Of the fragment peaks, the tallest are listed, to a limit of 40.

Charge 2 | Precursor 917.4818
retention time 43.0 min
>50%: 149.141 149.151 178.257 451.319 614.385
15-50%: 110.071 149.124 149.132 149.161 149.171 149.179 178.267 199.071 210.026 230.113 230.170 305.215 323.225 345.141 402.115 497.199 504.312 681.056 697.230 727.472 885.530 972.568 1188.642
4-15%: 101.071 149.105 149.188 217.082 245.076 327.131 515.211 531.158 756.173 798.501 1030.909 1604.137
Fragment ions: 451.319 (y1); 614.385 (y2); 727.472 (y3); 798.501 (y4); 885.530 (y5); 972.568 (y6); 1188.642 (y8); 217.082 (b2); 345.141 (b3); 199.071 (b2-H2O); 327.131 (b3-H2O); 515.211 (b5-H2O); 101.071 (imm. Q); 305.215 (cleaved tag)
Possible sequences:
1. DTQTSITDSSAIYK[+304.2071], 0.90
Monoisotopic mass: 1832.9328 Da
Explained intensity: 37%
Bonds covered: 9 of 13
Species: Mus musculus
Neutral mass: 1832.949 Da

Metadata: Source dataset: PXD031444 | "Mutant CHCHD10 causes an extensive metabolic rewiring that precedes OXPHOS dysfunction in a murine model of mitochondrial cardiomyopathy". Sample source (organism): Mus musculus. Sample details: material: heart. Digested with trypsin. The mass spectrometer used was Orbitrap Fusion Lumos, with HCD as the fragmentation method.